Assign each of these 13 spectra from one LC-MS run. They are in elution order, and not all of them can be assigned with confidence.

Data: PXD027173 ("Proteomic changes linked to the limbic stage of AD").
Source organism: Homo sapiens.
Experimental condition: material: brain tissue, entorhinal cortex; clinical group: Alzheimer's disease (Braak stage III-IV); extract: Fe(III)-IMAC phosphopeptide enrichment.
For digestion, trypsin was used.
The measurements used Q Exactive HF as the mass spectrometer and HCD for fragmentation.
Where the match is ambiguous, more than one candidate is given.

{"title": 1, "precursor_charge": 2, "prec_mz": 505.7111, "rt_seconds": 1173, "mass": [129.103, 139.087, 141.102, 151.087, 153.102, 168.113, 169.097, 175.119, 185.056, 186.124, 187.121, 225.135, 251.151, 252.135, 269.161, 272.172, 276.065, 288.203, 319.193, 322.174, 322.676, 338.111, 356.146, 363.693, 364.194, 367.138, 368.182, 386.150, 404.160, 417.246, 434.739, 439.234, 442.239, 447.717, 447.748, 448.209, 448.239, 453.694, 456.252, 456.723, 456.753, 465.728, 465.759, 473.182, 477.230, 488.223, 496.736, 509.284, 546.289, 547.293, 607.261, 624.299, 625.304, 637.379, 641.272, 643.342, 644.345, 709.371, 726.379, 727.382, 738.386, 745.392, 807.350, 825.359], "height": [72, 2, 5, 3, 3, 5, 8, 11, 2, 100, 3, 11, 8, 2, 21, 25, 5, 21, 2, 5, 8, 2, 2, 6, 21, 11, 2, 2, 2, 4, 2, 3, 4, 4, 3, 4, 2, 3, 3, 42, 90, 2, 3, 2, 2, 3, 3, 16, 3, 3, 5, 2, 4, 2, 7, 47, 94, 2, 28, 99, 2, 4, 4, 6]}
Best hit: C(+57.02)DKPAS(+79.97)PR
Match confidence: 0.60
Measured neutral mass: 1009.408 Da
Assigned peaks:
mz,ion
175.119,y1
272.172,y2
607.261,y5
368.182,y6^2+
276.065,b2
404.160,b3
509.284,y5-98
637.379,y6-98
319.193,y6-98^2+
386.150,b3-18
641.272,b6-98
456.723,precursor-98^2+

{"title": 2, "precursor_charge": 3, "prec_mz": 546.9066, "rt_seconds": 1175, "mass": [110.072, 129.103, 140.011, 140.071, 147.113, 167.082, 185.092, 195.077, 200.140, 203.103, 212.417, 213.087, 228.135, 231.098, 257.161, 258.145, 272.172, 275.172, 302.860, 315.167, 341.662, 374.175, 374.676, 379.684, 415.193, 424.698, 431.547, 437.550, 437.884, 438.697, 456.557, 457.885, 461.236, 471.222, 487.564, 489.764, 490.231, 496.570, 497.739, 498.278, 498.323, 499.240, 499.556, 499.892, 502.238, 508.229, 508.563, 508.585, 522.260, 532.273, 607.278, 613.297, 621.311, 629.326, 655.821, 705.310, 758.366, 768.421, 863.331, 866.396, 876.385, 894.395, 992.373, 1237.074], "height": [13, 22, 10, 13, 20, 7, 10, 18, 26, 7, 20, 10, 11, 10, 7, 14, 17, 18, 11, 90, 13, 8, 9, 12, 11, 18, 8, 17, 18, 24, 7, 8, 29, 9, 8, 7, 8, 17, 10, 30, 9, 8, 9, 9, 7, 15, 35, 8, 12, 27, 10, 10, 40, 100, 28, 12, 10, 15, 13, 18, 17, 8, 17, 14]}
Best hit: ETS(+79.97)PTREEPAGEQK
Match confidence: 0.99
Modified residues: phosphorylation on S3
Calculated monoisotopic mass: 1637.6934 Da
Explained intensity: 47%
Protein's organism: Homo sapiens
Measured neutral mass: 1637.698 Da
Assigned peaks:
mz,ion
147.113,y1
275.172,y2
461.236,y4
532.273,y5
629.326,y6
315.167,y6^2+
758.366,y7
379.684,y7^2+
522.260,y9^2+
621.311,y11^2+
231.098,b2
129.103,y1-18
257.161,y2-18
258.145,y2-17
655.821,y12-98^2+
213.087,b2-18
863.331,b7-18
992.373,b8-18
203.103,a2
415.193,REE internal
613.297,PTREE internal

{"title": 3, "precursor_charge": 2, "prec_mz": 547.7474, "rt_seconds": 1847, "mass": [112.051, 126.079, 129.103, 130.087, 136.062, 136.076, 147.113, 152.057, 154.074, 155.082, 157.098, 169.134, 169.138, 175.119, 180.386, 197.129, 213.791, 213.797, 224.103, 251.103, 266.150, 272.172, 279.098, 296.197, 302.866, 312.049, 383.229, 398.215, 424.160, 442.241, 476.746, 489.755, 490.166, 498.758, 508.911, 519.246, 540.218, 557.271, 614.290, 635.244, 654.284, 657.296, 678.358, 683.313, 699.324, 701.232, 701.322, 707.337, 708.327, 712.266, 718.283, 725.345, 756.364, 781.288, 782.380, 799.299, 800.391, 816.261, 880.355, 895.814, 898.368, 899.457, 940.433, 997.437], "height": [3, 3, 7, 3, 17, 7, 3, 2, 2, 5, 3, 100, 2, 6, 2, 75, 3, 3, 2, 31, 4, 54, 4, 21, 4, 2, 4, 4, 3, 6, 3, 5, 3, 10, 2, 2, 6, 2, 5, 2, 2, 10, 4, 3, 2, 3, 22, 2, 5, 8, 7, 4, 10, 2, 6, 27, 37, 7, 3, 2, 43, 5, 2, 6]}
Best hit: PVVSGDTS(+79.97)PR
Match confidence: 0.90
Alternatives: PVVSGDT(+79.97)SPR, probability 0.05
These differ only in where the modification sits.
Modified residues: phosphorylation on S8
Calculated monoisotopic mass: 1093.4805 Da
Explained intensity: 69%
Protein's organism: Homo sapiens
Measured neutral mass: 1093.480 Da
Assigned peaks, taking the likeliest candidate:
mz,ion
175.119,y1
272.172,y2
540.218,y4
712.266,y6
799.299,y7
898.368,y8
997.437,y9
197.129,b2
296.197,b3
383.229,b4
442.241,y4-98
557.271,y5-98
614.290,y6-98
701.322,y7-98
781.288,y7-18
800.391,y8-98
880.355,y8-18
899.457,y9-98
725.345,b8-98
169.134,a2
498.758,precursor-98^2+

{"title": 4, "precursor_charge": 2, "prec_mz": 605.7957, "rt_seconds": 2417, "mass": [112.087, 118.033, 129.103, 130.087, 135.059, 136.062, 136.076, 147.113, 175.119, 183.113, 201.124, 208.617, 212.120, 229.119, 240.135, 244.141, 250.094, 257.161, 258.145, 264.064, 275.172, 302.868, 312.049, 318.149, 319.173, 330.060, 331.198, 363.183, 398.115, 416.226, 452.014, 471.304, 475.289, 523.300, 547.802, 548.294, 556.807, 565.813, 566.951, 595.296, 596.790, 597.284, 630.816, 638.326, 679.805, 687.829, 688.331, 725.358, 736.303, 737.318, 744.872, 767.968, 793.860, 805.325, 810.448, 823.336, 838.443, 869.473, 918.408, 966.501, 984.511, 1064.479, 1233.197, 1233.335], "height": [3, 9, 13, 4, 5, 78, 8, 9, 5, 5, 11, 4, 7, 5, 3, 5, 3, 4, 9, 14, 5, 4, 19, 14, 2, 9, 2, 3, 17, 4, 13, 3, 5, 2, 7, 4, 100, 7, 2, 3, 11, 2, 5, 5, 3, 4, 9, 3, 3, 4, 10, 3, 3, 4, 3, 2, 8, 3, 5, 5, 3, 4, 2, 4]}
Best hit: RSPS(+79.97)IDSIQK
Match confidence: 0.90
Alternatives: RS(+79.97)PSIDSIQK, probability 0.10
These differ only in where the modification sits.
Modified residues: phosphorylation on S4
Calculated monoisotopic mass: 1209.5755 Da
Explained intensity: 40%
Measured neutral mass: 1209.577 Da
Assigned peaks, taking the likeliest candidate:
mz,ion
147.113,y1
275.172,y2
475.289,y4
244.141,b2
736.303,b6
823.336,b7
1064.479,b9
129.103,y1-18
130.087,y1-17
257.161,y2-18
258.145,y2-17
869.473,y8-98
523.300,b5-98
638.326,b6-98
725.358,b7-98
805.325,b7-18
363.183,b7-98^2+
838.443,b8-98
918.408,b8-18
966.501,b9-98
556.807,precursor-98^2+
596.790,precursor-18^2+
597.284,precursor-17^2+
112.087,immonium R-17

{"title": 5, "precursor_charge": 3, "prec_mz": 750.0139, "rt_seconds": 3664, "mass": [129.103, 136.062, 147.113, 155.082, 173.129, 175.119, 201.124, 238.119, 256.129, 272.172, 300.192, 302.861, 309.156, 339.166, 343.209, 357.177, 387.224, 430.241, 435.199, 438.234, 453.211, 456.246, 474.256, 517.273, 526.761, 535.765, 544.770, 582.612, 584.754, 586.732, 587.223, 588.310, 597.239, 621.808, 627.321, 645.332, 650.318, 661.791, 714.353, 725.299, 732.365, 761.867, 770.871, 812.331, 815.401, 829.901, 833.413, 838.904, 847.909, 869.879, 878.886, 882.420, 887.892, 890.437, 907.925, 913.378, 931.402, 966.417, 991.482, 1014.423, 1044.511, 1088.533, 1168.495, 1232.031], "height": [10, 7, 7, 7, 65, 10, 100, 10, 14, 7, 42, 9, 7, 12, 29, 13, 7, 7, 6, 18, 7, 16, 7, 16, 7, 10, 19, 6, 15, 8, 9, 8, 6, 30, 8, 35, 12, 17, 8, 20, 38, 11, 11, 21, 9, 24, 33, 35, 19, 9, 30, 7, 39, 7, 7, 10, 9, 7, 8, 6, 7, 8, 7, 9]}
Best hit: TVVSSPGPGS(+79.97)GPGPGTTSGASSPAR
Match confidence: 0.85
Alternatives: TVVSS(+79.97)PGPGSGPGPGTTSGASSPAR, probability 0.05
These differ only in where the modification sits.
Modified residues: phosphorylation on S10
Calculated monoisotopic mass: 2247.0169 Da
Explained intensity: 73%
Protein's organism: Homo sapiens
Measured neutral mass: 2247.020 Da
Assigned peaks, taking the likeliest candidate:
mz,ion
175.119,y1
343.209,y3
430.241,y4
517.273,y5
588.310,y6
645.332,y7
732.365,y8
833.413,y9
991.482,y11
1088.533,y12
544.770,y12^2+
621.808,y14^2+
650.318,y15^2+
887.892,y20^2+
931.402,y21^2+
201.124,b2
300.192,b3
387.224,b4
474.256,b5
627.321,y7-18
714.353,y8-18
815.401,y9-18
535.765,y12-18^2+
725.299,y16-17^2+
761.867,y18-98^2+
838.904,y20-98^2+
878.886,y20-18^2+
882.420,y21-98^2+
966.417,y22-17^2+
456.246,b5-18
173.129,a2
155.082,PG internal
238.119,PGT-18 internal
256.129,PGT internal
309.156,PGPG internal
339.166,SPGP internal
357.177,PGTT internal

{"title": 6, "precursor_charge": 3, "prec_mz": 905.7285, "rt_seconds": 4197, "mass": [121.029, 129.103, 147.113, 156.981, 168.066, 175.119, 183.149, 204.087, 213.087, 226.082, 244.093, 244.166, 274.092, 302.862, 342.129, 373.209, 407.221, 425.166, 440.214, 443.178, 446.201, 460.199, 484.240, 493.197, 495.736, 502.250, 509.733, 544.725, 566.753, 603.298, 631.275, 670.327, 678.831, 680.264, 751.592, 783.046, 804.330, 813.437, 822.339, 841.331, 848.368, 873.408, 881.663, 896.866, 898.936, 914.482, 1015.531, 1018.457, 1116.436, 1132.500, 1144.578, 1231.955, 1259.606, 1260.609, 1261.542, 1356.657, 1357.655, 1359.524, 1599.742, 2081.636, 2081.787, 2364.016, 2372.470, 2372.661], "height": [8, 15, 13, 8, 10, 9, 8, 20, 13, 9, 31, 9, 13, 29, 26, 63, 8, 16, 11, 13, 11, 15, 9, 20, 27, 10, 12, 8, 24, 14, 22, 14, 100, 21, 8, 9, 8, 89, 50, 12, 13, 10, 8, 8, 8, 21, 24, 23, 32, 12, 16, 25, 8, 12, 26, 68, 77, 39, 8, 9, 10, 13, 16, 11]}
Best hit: VT(+79.97)NHEDGSPVNEPN(+0.98)ETTPLTEPEK
Match confidence: 0.90
Modified residues: phosphorylation on T2 and deamidation on N14
Calculated monoisotopic mass: 2714.1596 Da
Explained intensity: 71%
Protein's organism: Homo sapiens
Measured neutral mass: 2714.164 Da
Assigned peaks:
mz,ion
147.113,y1
373.209,y3
502.250,y4
603.298,y5
813.437,y7
407.221,y7^2+
914.482,y8
1015.531,y9
1144.578,y10
1259.606,y11
1356.657,y12
678.831,y12^2+
1599.742,y14
1116.436,b10
1359.524,b12
680.264,b12^2+
129.103,y1-18
484.240,y4-18
822.339,b8-98
460.199,b9-98^2+
1018.457,b10-98
509.733,b10-98^2+
1132.500,b11-98
566.753,b11-98^2+
1261.542,b12-98
631.275,b12-98^2+
213.087,PN(+0.98) internal
226.082,NE-18 internal
244.093,NE internal
342.129,EPN(+0.98) internal
440.214,PVNE internal
443.178,PN(+0.98)ET internal
1260.609,y11 13C
1357.655,y12 13C

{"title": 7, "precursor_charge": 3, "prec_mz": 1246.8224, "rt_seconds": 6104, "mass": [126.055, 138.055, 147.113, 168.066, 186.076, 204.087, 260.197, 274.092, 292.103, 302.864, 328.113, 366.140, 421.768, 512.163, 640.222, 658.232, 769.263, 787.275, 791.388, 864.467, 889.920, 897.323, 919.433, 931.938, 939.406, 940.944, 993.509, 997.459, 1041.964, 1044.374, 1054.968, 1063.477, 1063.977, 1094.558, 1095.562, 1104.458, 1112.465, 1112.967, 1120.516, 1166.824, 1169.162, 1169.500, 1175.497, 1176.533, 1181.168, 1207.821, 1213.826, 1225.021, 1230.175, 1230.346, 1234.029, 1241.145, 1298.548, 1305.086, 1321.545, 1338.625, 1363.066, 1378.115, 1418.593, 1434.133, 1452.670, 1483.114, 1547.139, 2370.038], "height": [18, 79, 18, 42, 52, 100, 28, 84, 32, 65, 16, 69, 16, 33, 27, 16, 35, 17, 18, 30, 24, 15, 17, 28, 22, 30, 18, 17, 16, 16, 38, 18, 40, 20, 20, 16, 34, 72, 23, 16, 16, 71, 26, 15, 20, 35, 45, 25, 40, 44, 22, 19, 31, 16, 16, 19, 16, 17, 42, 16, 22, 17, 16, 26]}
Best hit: ESES(+79.97)DQEQEEEIDMTS(+79.97)EKNDETESTETSVLK via the M+2 peak
Match confidence: 0.45
Alternatives: ES(+79.97)ESDQEQEEEIDMTS(+79.97)EKNDETESTETSVLK via the M+2 peak, probability 0.35; ES(+79.97)ESDQEQEEEIDMT(+79.97)SEKN(+0.98)DETESTETSVLK via the M+1 peak, probability 0.05
Protein's organism: Homo sapiens
Measured neutral mass: 3737.445 Da (M+2 peak)
Assigned peaks, taking the likeliest candidate:
mz,ion
147.113,y1
260.197,y2
864.467,y8
993.509,y9
1094.558,y10
1338.625,y12
1452.670,y13
1112.465,y19^2+
889.920,y16-98^2+
1063.477,y19-98^2+
1225.021,y21-17^2+
328.113,b3-18
658.232,b6-98
787.275,b7-98
1044.374,b9-98
1063.977,y19-98^2+ 13C
1095.562,y10 13C
1112.967,y19^2+ 13C

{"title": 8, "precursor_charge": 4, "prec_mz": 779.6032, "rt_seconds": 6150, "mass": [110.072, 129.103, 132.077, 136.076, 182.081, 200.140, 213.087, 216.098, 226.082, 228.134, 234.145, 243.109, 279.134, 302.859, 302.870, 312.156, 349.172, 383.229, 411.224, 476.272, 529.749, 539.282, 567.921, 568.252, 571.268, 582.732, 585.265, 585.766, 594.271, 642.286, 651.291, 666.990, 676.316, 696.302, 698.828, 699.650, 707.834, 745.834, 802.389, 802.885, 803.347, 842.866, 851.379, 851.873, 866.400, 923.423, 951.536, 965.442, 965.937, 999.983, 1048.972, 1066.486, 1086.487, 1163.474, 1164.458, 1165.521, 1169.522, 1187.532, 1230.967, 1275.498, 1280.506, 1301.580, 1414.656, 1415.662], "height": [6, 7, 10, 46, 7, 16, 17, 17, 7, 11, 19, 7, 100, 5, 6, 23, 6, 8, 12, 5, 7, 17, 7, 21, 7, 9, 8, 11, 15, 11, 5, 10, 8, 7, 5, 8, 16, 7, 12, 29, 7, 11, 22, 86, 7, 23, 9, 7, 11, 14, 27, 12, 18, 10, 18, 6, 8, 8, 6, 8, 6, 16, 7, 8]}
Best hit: unknown
Measured neutral mass: 3114.384 Da

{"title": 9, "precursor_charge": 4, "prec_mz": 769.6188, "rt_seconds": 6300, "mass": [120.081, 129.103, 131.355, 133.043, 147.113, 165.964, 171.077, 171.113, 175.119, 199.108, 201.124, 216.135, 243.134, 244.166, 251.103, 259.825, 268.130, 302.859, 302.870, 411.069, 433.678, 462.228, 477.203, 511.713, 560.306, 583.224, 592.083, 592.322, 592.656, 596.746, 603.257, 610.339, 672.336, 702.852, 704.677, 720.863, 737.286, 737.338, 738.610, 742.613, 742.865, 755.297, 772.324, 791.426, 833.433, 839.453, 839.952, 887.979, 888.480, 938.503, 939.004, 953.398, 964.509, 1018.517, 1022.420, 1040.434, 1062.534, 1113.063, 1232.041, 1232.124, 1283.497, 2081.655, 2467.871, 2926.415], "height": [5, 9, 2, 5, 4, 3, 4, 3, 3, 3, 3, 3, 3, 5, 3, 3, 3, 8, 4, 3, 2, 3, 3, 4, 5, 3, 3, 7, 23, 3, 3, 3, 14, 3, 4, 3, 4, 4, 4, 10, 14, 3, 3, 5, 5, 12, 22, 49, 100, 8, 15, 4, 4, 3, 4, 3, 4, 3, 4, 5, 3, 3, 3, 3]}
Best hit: SKSS(+79.97)PTSPTSC(+57.02)TPPPRPPVLEEWTSAAK
Match confidence: 0.55
Alternatives: SKS(+79.97)SPTSPTSC(+57.02)TPPPRPPVLEEWTSAAK, probability 0.15; SKSSPTS(+79.97)PTSC(+57.02)TPPPRPPVLEEWTSAAK, probability 0.15
These differ only in where the modification sits.
Protein's organism: Homo sapiens
Measured neutral mass: 3074.446 Da
Assigned peaks, taking the likeliest candidate:
mz,ion
147.113,y1
839.453,y15^2+
887.979,y16^2+
592.322,y16^3+
938.503,y17^2+
1018.517,y18^2+
216.135,b2
755.297,b7
953.398,b9
477.203,b9^2+
1040.434,b10
129.103,y1-18
201.124,y2-17
199.108,b2-17
737.286,b7-18
1022.420,b10-18
511.713,b10-18^2+
1283.497,b12-18
133.043,immonium C(cam)
839.952,y15^2+ 13C
888.480,y16^2+ 13C
939.004,y17^2+ 13C

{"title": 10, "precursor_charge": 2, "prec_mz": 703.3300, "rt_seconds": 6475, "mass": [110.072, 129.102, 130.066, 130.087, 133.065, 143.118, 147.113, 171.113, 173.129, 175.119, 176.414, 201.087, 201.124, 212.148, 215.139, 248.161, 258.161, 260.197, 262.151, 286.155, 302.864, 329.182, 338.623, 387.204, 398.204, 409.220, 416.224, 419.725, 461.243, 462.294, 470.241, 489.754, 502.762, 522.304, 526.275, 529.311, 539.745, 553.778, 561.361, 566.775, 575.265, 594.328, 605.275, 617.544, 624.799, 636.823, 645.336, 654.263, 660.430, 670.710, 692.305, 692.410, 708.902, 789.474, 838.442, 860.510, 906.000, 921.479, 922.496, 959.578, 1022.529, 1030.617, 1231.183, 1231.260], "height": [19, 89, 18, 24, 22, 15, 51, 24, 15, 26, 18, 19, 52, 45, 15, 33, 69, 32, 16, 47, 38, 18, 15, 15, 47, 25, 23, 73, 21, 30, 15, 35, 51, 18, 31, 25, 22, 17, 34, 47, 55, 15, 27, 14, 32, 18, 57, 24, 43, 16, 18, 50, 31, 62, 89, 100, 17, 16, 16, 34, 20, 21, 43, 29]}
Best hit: WVTT(+79.97)PPDIPGSR
Match confidence: 0.99
Modified residues: phosphorylation on T4
Calculated monoisotopic mass: 1404.6439 Da
Explained intensity: 22%
Protein's organism: Homo sapiens
Measured neutral mass: 1404.645 Da
Assigned peaks:
mz,ion
175.119,y1
262.151,y2
416.224,y4
529.311,y5
838.442,y8
419.725,y8^2+
286.155,b2
387.204,b3
921.479,y9-98
461.243,y9-98^2+
1022.529,y10-98
470.241,b4-98
258.161,a2

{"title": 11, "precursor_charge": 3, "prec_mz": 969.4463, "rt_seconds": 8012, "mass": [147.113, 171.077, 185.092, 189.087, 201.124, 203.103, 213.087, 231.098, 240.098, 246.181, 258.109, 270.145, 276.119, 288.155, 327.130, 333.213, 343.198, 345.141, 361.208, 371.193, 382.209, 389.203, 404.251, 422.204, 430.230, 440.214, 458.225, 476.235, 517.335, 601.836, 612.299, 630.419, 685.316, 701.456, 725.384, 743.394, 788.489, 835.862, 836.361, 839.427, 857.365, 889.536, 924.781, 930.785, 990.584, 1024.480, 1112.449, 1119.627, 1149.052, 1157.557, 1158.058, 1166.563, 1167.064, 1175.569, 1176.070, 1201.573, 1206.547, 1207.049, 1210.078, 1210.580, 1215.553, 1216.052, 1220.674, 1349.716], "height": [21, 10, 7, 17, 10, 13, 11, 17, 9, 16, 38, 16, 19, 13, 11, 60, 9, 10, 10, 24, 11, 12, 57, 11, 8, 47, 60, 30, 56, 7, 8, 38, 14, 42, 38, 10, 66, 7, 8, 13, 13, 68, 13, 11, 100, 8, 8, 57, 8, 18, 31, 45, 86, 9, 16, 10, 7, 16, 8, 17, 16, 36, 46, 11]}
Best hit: TSSLSPGLNTS(+79.97)N(+0.98)GDGSETETTSAILASVK via the M+1 peak
Match confidence: 0.85
Modified residues: phosphorylation on S11 and deamidation on N12
Calculated monoisotopic mass: 2904.3125 Da
Explained intensity: 82%
Protein's organism: Homo sapiens
Measured neutral mass: 2905.317 Da (M+1 peak)
Assigned peaks:
mz,ion
147.113,y1
246.181,y2
333.213,y3
404.251,y4
517.335,y5
630.419,y6
701.456,y7
788.489,y8
889.536,y9
990.584,y10
1119.627,y11
1220.674,y12
1349.716,y13
1215.553,y24^2+
189.087,b2
276.119,b3
389.203,b4
476.235,b5
743.394,b8
601.836,y12-18^2+
1166.563,y24-98^2+
1206.547,y24-18^2+
1207.049,y24-17^2+
1210.078,y25-98^2+
171.077,b2-18
258.109,b3-18
371.193,b4-18
458.225,b5-18
612.299,b7-18
725.384,b8-18
839.427,b9-18
361.208,a4
185.092,SP internal
201.124,SL internal
203.103,TT internal
213.087,ET-18 internal
231.098,ET internal
270.145,SSL-18 internal
288.155,SSL internal
382.209,PGLN internal
1167.064,y24-98^2+ 13C
1210.580,y25-98^2+ 13C
1216.052,y24^2+ 13C

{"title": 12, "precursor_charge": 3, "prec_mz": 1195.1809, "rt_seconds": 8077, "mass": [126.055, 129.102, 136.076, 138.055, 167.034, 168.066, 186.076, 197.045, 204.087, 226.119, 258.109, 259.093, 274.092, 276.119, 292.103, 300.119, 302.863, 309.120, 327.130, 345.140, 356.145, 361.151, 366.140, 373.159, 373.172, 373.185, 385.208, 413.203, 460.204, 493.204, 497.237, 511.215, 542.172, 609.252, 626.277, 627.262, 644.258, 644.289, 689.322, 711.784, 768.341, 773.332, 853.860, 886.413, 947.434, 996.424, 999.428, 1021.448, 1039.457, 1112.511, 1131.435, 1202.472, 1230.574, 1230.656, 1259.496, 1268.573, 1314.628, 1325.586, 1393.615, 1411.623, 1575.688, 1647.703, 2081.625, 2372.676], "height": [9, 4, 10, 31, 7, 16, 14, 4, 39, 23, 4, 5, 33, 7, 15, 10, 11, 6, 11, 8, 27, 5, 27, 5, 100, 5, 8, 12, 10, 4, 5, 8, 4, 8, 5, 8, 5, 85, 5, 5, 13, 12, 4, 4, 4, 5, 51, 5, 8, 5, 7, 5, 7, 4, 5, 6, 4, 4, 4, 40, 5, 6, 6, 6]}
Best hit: ESQPS(+79.97)PPAQEAGYSTLAQSYPSDLPEEPSSPQE
Match confidence: 0.90
Modified residues: phosphorylation on S5
Calculated monoisotopic mass: 3582.5199 Da
Explained intensity: 56%
Protein's organism: Homo sapiens
Measured neutral mass: 3582.521 Da
Assigned peaks:
mz,ion
276.119,y2
373.172,y3
460.204,y4
644.289,y6
773.332,y7
999.428,y9
1112.511,y10
1411.623,y13
345.140,b3
1131.435,b10
1202.472,b11
1259.496,b12
258.109,y2-18
259.093,y2-17
356.145,y3-17
626.277,y6-18
627.262,y6-17
1393.615,y13-18
327.130,b3-18
511.215,b5-98
226.119,QP internal
300.119,PSD internal
413.203,PSDL internal
497.237,PAQEA internal
136.076,immonium Y

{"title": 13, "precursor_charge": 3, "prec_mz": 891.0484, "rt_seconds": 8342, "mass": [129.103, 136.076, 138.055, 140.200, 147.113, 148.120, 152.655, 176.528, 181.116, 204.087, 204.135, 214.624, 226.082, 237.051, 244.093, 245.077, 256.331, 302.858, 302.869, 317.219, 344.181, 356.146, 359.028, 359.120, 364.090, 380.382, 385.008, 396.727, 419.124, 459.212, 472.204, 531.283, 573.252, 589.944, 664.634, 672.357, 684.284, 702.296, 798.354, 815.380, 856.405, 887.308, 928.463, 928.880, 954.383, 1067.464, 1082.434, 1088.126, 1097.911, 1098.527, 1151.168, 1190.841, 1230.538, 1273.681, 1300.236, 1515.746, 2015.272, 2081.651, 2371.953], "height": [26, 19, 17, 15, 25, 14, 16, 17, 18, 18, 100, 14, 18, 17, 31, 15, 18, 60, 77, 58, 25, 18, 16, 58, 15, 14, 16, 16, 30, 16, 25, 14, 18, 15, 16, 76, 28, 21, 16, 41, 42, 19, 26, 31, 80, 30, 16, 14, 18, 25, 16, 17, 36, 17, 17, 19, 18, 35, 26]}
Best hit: NEDLTELLN(+0.98)GMDEELDS(+79.97)PEELGK
Match confidence: 0.85
Alternatives: NEDLTELLNGMDEELDS(+79.97)PEELGK via the M+1 peak, probability 0.05
Deamidation and a 13C precursor both add about 1 Da.
Modified residues: deamidation on N9 and phosphorylation on S17
Calculated monoisotopic mass: 2670.1143 Da
Explained intensity: 55%
Protein's organism: Homo sapiens
Measured neutral mass: 2670.123 Da
Assigned peaks, taking the likeliest candidate:
mz,ion
147.113,y1
204.135,y2
317.219,y3
672.357,y6
954.383,y8
1067.464,y9
928.880,y16^2+
244.093,b2
359.120,b3
472.204,b4
573.252,b5
702.296,b6
815.380,b7
928.463,b8
129.103,y1-18
856.405,y8-98
1098.527,y10-98
226.082,b2-18
684.284,b6-18
798.354,b7-17
245.077,ED internal
344.181,LTE internal
356.146,PEE internal
419.124,N(+0.98)GMD internal
459.212,EDLT internal